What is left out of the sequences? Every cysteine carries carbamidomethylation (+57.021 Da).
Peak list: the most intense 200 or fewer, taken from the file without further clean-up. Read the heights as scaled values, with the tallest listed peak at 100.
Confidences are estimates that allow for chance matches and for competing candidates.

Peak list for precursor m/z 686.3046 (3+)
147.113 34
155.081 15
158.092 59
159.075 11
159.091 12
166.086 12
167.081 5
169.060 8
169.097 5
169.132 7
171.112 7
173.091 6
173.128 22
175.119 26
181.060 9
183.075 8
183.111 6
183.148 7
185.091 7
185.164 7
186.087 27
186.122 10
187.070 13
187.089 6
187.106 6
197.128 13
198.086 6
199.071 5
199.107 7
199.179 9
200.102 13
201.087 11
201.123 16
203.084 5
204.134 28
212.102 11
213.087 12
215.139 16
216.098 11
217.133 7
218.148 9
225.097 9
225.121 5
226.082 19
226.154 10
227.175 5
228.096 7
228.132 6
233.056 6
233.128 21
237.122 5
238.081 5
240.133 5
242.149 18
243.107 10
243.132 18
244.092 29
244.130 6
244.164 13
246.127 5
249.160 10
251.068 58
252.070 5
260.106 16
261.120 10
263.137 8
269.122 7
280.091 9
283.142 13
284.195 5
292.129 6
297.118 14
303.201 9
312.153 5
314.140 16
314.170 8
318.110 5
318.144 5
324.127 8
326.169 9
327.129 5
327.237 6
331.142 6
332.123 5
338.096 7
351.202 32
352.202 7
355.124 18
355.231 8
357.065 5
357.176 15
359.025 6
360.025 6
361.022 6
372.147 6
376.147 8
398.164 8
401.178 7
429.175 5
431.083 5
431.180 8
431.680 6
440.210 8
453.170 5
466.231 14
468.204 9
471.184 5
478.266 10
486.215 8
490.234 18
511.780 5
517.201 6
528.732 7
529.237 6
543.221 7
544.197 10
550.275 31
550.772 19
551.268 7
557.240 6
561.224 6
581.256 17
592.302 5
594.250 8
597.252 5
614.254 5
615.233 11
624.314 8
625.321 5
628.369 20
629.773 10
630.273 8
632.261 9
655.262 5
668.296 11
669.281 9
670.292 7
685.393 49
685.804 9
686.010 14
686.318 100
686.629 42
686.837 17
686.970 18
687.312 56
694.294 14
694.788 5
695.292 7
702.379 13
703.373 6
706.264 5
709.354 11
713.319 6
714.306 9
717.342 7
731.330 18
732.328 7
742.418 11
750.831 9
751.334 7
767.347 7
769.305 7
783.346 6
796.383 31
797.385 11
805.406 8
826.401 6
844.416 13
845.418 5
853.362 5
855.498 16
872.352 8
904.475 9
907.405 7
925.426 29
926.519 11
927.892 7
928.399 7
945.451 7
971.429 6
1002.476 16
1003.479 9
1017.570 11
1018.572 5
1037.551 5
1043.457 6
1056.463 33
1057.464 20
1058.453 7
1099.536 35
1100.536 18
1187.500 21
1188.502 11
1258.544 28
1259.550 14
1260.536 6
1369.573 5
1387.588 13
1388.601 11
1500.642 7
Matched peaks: 147.113 [y1], 204.134 [y2], 351.202 [y3], 466.231 [y4], 581.256 [y5], 709.354 [y6], 796.383 [y7], 925.426 [y8], 1056.463 [y9], 528.732 [y9^2+], 1187.500 [y10], 594.250 [y10^2+], 1258.544 [y11], 629.773 [y11^2+], 1387.588 [y12], 694.294 [y12^2+], 750.831 [y13^2+], 186.087 [b2], 314.140 [b3], 557.240 [b5], 186.122 [y2-18], 187.106 [y2-17], 907.405 [y8-18], 1369.573 [y12-18], 927.892 [y16-17^2+], 169.060 [b2-17], 297.118 [b3-17], 853.362 [b8-17], 158.092 [a2], 529.237 [a5], 314.170 [internal LEA], 357.176 [internal NEL], 187.089 [b2 isotope], 352.202 [y3 isotope], 630.273 [y11^2+ isotope], 751.334 [y13^2+ isotope], 797.385 [y7 isotope], 928.399 [y16-17^2+ isotope], 1057.464 [y9 isotope], 1188.502 [y10 isotope], 1259.550 [y11 isotope], 1388.601 [y12 isotope]
Call: NAQNELEAMMESKDDFGK, probability 99%
Theoretical neutral mass: 2055.8878 Da
Intensity explained: 27%
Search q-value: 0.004
Residues the ladder does not order: N1-A2, N4-E5

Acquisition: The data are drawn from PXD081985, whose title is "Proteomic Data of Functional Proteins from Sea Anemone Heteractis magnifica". Sample details: organism: Heteractis magnifica; material: tentacle tissue. enzyme=trypsin. MS2 spectra: HCD, acquired on Q Exactive.